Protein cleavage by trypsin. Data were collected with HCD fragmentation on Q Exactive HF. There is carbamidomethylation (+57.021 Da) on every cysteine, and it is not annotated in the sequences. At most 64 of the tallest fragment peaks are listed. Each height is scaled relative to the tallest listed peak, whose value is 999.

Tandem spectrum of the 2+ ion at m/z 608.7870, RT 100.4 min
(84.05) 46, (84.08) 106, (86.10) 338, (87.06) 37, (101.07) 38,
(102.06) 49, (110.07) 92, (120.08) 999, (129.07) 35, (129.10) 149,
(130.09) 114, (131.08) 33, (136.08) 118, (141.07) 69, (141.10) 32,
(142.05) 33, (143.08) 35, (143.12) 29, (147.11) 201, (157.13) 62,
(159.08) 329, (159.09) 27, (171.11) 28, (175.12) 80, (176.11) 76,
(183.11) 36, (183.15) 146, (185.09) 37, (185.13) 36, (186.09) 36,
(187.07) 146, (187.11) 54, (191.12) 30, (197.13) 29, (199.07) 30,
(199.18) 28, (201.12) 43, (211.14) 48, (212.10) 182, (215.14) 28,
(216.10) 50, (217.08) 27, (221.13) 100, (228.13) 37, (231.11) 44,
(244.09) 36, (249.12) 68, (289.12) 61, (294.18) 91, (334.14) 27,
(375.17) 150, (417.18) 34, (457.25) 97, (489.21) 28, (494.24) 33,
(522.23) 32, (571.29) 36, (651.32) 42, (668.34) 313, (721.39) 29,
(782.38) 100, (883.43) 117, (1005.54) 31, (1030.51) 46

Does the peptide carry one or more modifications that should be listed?
Yes, the peptide bears deamidation on N1.

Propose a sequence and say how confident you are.
N[Deamidated]AFTNPNYFK - confident, 98%

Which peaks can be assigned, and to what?
147.11: y_1+; 294.18: y_2+; 457.25: y_3+; 571.29: y_4+; 668.34: y_5+; 782.38: y_6+; 883.43: y_7+; 1030.51: y_8+; 187.07: b_2+; 334.14: b_3+; 129.10: y_1-H2O+; 130.09: y_1-NH3+; 651.32: y_5-NH3+; 417.18: b_4-H2O+; 159.08: a_2+; 212.10: int(NP); 216.10: int(TN); 221.13: int(FT-CO); 231.11: int(FT-H2O); 249.12: int(FT); 375.17: int(PNY); 84.08: imm K-NH3; 87.06: imm N; 120.08: imm F; 136.08: imm Y